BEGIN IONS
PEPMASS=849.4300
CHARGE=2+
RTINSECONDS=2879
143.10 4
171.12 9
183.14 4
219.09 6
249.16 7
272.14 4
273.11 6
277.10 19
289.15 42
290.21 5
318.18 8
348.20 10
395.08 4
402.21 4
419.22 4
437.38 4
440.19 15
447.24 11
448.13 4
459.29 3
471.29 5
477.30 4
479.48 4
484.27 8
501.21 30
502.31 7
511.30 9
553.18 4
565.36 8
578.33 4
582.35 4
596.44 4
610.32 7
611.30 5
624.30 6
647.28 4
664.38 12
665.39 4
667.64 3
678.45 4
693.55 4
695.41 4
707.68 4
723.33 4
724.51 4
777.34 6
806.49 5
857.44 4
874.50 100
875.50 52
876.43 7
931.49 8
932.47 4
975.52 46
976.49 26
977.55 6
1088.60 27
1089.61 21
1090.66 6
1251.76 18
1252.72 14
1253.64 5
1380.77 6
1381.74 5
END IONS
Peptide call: VAFEYLTPIYPDNR
Confidence: 99%
Runners-up: n/a
Modified residues: none
Chemical formula: C80H116N18O23
Monoisotopic mass: 1696.8461 Da
Error: -0.4 ppm
Matched intensity: 71%
Backbone bonds with an ion: 10 of 13
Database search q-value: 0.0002
Protein: Transcription termination factor Rho (rho, B8I1N0)
Position in protein: 396-409
Taxon: Ruminiclostridium cellulolyticum
Order not shown by the fragments: V1-A2, P11-D12, N13-R14
Ions assigned: {"874.50": "y7", "875.50": "y7 isotope", "975.52": "y8", "289.15": "y2", "501.21": "y4", "1088.60": "y9", "976.49": "y8 isotope", "1089.61": "y9 isotope", "1251.76": "y10", "1252.72": "y10 isotope", "664.38": "y5", "447.24": "b4", "171.12": "b2", "318.18": "b3", "484.27": "y4-NH3", "502.31": "y4 isotope", "610.32": "b5", "1380.77": "y11", "777.34": "y6", "806.49": "b7-H2O", "665.39": "y5 isotope", "582.35": "a5", "143.10": "a2", "723.33": "b6", "695.41": "a6", "857.44": "y7-NH3", "647.28": "y5-NH3", "272.14": "y2-NH3", "448.13": "b4 isotope", "419.22": "a4"}

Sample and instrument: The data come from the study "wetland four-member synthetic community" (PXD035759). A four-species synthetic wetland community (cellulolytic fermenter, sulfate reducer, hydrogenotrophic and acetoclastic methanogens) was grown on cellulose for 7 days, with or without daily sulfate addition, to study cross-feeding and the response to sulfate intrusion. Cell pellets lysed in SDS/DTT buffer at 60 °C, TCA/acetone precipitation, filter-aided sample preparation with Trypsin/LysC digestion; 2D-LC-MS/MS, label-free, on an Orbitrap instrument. Sample details: organism: Ruminiclostridium cellulolyticum + Desulfovibrio vulgaris + Methanospirillum hungatei + Methanosaeta concilii; strain: H10 + Hildenborough + JF-1 + GP6; material: cells (quad-culture cell pellet); medium: modified VM medium with 10 g/L cellulose. Digest: trypsin. Acquisition: HCD on LTQ Orbitrap Elite. Fragment tolerance: 0.5 m/z.